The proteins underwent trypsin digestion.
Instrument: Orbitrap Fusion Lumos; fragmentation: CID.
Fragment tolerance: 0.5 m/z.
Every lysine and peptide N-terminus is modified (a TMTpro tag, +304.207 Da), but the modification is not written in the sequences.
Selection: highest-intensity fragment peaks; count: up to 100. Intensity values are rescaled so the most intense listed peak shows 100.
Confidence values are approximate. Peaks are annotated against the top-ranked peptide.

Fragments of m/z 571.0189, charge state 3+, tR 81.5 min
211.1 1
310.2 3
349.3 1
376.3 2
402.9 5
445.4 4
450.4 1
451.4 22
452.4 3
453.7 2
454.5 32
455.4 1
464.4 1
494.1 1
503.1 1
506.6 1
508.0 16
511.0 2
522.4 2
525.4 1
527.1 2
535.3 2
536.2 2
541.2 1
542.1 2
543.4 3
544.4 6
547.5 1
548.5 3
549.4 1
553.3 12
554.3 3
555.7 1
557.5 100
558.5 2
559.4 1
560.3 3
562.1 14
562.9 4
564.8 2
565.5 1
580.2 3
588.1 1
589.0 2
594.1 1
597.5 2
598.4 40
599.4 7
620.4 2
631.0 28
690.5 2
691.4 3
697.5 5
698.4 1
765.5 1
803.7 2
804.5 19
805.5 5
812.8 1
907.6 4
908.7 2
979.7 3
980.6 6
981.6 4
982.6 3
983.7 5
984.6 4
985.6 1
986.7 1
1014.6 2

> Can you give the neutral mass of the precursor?
1710.035 Da, the result of (m/z minus 1.00728) times 3.

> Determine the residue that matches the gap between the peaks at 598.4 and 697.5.
Here the gap is 99.1, a match for valine (V) with its residue mass of 99.1.

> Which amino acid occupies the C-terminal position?
It is lysine (K).

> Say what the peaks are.
402.9,b5++
451.4,y1
452.4,y1 M+1
454.5,y5++
508.0,b7++
511.0,y6++
548.5,b8-H2O++
557.5,b8++
598.4,y2
599.4,y2 M+1
631.0,b9++
691.4,b4
697.5,y3
698.4,y3 M+1
804.5,b5
805.5,b5 M+1
907.6,y5
908.7,y5 M+1

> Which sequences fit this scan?
1. NNSALPLVFK (confidence 0.99)

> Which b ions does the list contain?
b4, b5, b7, b8 and b9.